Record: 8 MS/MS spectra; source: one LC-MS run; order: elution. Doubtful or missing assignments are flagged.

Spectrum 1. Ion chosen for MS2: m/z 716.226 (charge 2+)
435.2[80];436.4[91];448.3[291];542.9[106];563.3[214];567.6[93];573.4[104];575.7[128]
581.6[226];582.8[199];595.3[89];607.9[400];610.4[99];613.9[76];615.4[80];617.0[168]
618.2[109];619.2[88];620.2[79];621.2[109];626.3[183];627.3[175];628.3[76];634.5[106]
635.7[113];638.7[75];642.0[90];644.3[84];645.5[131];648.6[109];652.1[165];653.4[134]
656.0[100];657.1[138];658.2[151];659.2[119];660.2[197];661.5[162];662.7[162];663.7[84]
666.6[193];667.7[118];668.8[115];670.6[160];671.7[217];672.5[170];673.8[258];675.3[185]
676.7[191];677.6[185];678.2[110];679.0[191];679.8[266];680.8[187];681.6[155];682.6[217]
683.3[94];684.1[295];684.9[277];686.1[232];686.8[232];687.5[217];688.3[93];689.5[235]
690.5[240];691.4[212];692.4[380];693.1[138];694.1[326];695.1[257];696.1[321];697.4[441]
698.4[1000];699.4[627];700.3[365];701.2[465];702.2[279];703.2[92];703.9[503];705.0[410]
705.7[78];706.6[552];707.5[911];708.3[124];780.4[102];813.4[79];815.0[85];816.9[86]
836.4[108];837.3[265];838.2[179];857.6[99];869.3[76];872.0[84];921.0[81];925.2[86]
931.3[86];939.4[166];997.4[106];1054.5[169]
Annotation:
707.5,p-H2O^2
607.9,y12^2
837.3,y9
563.3,y6
838.2,y9+i
1054.5,y11
652.1,b6
997.4,y10
780.4,y8
435.2,b4
869.3,b8
Likeliest peptide: GC[Carbamidomethyl]C[Carbamidomethyl]GC[Carbamidomethyl]GGC[Carbamidomethyl]GGC[Carbamidomethyl]GGR
Posterior probability: 0.90

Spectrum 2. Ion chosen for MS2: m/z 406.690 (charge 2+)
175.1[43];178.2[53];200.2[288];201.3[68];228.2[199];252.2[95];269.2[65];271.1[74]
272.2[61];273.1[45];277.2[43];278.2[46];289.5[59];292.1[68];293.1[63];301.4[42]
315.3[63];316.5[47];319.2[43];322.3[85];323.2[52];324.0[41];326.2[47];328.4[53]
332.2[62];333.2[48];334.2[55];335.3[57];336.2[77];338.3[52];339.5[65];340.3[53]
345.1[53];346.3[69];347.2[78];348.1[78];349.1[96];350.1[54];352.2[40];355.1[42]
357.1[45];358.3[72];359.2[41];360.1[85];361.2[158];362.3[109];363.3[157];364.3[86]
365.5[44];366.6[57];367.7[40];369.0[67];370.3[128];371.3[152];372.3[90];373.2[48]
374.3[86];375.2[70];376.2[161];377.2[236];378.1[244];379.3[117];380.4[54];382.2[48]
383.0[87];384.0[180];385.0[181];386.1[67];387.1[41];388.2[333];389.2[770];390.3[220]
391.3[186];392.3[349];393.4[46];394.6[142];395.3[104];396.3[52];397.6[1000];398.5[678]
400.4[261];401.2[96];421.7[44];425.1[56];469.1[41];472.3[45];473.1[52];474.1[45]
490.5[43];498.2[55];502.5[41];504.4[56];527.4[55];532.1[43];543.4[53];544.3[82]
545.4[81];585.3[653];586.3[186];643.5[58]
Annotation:
397.6,p-H2O^2
585.3,y4
200.2,a3
228.2,b3
586.3,y4+i
335.3,y2
175.1,y1
Likeliest peptide: IGGYSC[Carbamidomethyl]R
Posterior probability: 0.35

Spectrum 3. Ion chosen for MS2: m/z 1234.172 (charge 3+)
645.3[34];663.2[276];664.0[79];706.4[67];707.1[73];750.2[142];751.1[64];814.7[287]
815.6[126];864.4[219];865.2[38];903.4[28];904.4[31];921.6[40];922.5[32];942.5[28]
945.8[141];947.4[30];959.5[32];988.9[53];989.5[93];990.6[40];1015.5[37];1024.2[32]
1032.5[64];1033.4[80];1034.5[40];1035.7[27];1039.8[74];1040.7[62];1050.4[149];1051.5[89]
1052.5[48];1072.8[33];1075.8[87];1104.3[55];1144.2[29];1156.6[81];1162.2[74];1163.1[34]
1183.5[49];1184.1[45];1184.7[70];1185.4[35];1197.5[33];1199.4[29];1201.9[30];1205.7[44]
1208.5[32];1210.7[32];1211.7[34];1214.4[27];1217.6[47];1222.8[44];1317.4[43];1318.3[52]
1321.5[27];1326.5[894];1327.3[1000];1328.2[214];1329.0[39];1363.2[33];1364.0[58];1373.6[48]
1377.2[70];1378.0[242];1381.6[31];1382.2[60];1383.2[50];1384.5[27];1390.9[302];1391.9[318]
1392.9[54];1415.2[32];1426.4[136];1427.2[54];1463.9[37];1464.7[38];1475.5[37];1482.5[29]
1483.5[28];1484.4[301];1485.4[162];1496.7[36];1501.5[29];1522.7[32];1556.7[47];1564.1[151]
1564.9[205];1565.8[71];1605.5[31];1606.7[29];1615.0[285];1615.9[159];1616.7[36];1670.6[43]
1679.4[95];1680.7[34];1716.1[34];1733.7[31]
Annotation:
1326.5,y22^2
1390.9,y23^2
814.7,y13^2
663.2,y10^2
1564.1,y25^2
1050.4,b8 or y8-NH3
750.2,y12^2
945.8,y15^2
1033.4,b8-NH3
1034.5,b8-NH3+i
Likeliest peptide: GC[Carbamidomethyl]QQTC[Carbamidomethyl]WEPTSC[Carbamidomethyl]QTSYVESSPC[Carbamidomethyl]QTSC[Carbamidomethyl]YRPR
Posterior probability: 0.90

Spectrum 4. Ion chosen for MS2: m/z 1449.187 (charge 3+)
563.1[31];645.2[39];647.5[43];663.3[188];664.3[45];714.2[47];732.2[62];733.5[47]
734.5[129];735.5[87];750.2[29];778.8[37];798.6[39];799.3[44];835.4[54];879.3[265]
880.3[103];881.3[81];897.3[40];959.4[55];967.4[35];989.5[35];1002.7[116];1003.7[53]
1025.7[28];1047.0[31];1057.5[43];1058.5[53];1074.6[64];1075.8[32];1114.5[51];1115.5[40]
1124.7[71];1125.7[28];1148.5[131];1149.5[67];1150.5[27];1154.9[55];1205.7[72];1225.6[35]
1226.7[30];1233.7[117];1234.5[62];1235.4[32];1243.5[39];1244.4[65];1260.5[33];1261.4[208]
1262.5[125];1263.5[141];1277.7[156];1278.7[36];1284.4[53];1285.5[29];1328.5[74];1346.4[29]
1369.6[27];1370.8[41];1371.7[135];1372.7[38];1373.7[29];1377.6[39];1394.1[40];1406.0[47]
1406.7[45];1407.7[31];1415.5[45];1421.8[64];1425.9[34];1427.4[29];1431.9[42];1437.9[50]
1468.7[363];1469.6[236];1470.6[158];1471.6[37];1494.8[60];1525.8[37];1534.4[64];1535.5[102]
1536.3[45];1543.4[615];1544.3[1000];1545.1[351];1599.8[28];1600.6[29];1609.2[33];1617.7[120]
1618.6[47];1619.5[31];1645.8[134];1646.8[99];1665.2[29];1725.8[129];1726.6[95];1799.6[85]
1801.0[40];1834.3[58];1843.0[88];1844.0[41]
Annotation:
1543.4,y27^2
1468.7,y12
879.3,b7-H2O or y14^2
1469.6,y12+i
1261.4,b10
663.3,b5
1371.7,y11
734.5,y6
1262.5,b10+i
1233.7,y21^2
1002.7,y16^2
1074.6,y18^2
1494.8,y26^2
835.4,y7
1114.5,b9
664.3,b5+i
647.5,y5
1057.5,b8
1115.5,b9+i
1243.5,b10-H2O
1372.7,y11+i
Likeliest peptide: [Acetyl]-AC[Carbamidomethyl]C[Carbamidomethyl]QTSFC[Carbamidomethyl]GFPSC[Carbamidomethyl]STSGTC[Carbamidomethyl]GSSC[Carbamidomethyl]C[Carbamidomethyl]QPSC[Carbamidomethyl]C[Carbamidomethyl]ETSSC[Carbamidomethyl]QPR
Posterior probability: 0.99

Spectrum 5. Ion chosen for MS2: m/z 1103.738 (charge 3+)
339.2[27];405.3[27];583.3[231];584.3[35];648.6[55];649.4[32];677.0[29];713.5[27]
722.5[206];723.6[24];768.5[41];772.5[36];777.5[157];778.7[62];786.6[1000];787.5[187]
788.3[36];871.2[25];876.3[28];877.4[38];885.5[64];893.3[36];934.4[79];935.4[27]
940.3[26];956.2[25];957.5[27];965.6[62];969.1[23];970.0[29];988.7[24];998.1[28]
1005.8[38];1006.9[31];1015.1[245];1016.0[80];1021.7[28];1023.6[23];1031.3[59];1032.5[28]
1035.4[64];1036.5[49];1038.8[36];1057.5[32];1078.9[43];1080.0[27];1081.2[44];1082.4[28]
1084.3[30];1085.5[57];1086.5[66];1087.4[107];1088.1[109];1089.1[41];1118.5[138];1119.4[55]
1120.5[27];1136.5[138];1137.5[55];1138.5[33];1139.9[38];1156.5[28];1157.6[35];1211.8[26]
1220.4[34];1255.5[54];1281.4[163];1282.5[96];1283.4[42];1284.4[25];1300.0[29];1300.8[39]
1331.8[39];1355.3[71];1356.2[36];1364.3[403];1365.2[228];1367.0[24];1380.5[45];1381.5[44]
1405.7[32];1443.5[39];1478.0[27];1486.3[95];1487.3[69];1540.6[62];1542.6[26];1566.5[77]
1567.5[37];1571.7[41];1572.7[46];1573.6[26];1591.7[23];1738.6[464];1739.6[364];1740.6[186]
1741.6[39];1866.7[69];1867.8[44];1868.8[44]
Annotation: none made
Likeliest peptide: unassigned

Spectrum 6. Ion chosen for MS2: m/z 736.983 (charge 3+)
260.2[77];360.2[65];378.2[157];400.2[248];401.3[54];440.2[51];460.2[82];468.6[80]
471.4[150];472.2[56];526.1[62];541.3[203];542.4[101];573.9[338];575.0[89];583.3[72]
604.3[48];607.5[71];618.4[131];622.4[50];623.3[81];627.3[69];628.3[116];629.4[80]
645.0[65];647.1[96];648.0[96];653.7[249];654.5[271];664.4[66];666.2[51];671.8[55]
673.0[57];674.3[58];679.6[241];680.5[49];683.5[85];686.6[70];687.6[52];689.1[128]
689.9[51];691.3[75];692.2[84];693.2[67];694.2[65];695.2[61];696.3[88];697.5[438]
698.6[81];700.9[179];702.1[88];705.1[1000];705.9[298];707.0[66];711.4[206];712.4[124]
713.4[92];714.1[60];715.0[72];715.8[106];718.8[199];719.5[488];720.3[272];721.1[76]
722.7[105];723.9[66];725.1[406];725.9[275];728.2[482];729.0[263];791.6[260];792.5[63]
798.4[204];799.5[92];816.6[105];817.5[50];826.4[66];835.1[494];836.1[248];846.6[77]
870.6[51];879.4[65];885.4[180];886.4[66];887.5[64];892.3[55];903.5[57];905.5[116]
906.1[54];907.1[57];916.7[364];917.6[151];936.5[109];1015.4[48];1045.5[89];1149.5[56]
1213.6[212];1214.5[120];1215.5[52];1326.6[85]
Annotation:
835.1,y16^2
719.5,y7
697.5,y13^2
916.7,y17^2
573.9,y11^2
791.6,y15^2
653.7,y12^2
400.2,y4
711.4,b6-H2O
798.4,b7-H2O
541.3,b4
885.4,b8-H2O
378.2,b3
471.4,y5
618.4,y6
712.4,b6-H2O+i
628.3,b5
905.5,b16^2
936.5,y9
799.5,b7-H2O+i
1045.5,b9-H2O
886.4,b8-H2O+i
879.4,y8
903.5,b8
472.2,y5+i
401.3,y4+i
440.2,y8^2
Likeliest peptide: [Acetyl]-TSFYSTSSC[Carbamidomethyl]PLGC[Carbamidomethyl]TM[Oxidation]APGAR
Posterior probability: 0.99

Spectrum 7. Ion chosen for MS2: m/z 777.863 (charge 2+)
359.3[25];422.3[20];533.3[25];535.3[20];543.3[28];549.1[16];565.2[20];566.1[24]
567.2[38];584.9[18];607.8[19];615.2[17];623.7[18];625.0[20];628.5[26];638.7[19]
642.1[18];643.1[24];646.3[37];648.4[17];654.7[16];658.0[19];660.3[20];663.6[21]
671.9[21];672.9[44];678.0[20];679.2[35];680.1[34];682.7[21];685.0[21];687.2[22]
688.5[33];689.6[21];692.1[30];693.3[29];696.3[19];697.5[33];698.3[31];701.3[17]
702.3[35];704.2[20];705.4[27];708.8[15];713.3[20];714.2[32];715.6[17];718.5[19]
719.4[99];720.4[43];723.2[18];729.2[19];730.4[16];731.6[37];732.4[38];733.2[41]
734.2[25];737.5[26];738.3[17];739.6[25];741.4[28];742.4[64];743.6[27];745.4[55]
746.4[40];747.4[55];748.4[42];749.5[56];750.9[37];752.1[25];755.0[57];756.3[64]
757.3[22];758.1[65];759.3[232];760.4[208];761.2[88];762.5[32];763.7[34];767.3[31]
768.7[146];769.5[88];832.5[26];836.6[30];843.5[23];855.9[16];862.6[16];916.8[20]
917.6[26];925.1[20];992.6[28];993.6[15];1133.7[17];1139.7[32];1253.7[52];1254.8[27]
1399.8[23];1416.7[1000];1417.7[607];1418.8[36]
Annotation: none made
Likeliest peptide: not identified

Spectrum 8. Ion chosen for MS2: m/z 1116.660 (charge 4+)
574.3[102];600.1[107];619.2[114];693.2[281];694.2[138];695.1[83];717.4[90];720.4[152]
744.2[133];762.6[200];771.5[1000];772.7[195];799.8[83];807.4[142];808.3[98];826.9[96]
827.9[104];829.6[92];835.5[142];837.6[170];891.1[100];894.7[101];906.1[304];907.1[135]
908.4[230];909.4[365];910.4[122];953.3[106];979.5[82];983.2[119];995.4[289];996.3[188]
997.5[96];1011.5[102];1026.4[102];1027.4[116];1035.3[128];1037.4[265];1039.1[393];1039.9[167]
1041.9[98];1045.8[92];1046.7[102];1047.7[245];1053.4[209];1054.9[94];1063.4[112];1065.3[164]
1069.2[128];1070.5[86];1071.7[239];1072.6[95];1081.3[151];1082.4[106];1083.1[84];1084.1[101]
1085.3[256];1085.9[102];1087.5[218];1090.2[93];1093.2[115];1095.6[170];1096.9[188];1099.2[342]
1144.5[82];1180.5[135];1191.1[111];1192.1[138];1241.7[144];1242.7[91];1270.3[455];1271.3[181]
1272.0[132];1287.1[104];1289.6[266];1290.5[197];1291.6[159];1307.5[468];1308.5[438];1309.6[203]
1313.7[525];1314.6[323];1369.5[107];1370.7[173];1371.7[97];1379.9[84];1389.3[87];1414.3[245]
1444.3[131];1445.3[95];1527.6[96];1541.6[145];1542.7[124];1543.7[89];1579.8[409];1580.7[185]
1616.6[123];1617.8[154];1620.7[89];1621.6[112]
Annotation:
771.5,y12^2
1313.7,y22^2
1307.5,b10
1270.3,y21^2
1308.5,b10+i
1039.1,y16^2
909.4,b7-H2O
693.2,b5
1037.4,y8
908.4,y7
1087.5,b8
720.4,y5
1541.6,y12
1241.7,y20^2
807.4,y6
835.5,y13^2
694.2,b5+i
1180.5,y9-NH3
1542.7,y12+i
1191.1,y19^2
1144.5,b9
Likeliest peptide: [Acetyl]-TC[Carbamidomethyl]C[Carbamidomethyl]QTSFC[Carbamidomethyl]GYPSFSISGTC[Carbamidomethyl]GSSC[Carbamidomethyl]C[Carbamidomethyl]QPSC[Carbamidomethyl]C[Carbamidomethyl]ETSC[Carbamidomethyl]C[Carbamidomethyl]QPR
Posterior probability: 0.99

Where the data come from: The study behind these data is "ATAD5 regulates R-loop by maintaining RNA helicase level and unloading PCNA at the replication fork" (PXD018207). The sample analysed here came from Homo sapiens. Sample conditions: strain: HEK293T; material: nuclear extract; extract: Strep-Tactin pull-down. The enzyme used for digestion was trypsin. Spectra were recorded on Orbitrap Fusion Lumos using CID fragmentation. Fragment m/z values are accurate only to about 0.5.